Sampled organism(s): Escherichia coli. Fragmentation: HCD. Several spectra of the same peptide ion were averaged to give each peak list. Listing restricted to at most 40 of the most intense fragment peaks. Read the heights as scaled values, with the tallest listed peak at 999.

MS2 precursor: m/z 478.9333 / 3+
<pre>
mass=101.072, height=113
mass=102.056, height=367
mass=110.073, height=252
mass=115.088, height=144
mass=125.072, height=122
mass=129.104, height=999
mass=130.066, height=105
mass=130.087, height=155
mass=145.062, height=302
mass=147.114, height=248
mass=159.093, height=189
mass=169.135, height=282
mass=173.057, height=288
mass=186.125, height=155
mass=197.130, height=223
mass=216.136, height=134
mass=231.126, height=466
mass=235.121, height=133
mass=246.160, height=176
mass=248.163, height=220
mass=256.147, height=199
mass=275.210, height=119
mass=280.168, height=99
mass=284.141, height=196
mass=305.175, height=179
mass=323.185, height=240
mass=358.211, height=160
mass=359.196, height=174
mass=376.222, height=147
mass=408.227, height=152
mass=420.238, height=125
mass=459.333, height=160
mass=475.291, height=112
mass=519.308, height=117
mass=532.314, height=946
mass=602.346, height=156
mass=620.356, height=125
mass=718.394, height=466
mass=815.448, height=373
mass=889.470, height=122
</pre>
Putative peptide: GKHPVTPWGVQTK [0.99]
Mods: none
Molecular formula: C66H103N19O17
Explained intensity: 71%
Source protein: Large ribosomal subunit protein uL2 (rplB, P60422)
Location: 241-253
Taxon: Escherichia coli
Fragment matches: 101.072: immonium Q | 110.073: immonium H | 129.104: y1-H2O | 130.087: y1-NH3 | 147.114: y1 | 159.093: immonium W | 169.135: int PV-CO | 186.125: b2 | 197.130: int PV | 235.121: int HP | 248.163: y2 | 256.147: int PW-CO | 284.141: int PW | 305.175: b3-H2O | 323.185: b3 | 358.211: y3-H2O | 376.222: y3 | 408.227: y7^2+ | 420.238: b4 | 475.291: y4 | 519.308: b5 | 532.314: y5 | 602.346: b6-H2O | 620.356: b6 | 718.394: y6 | 815.448: y7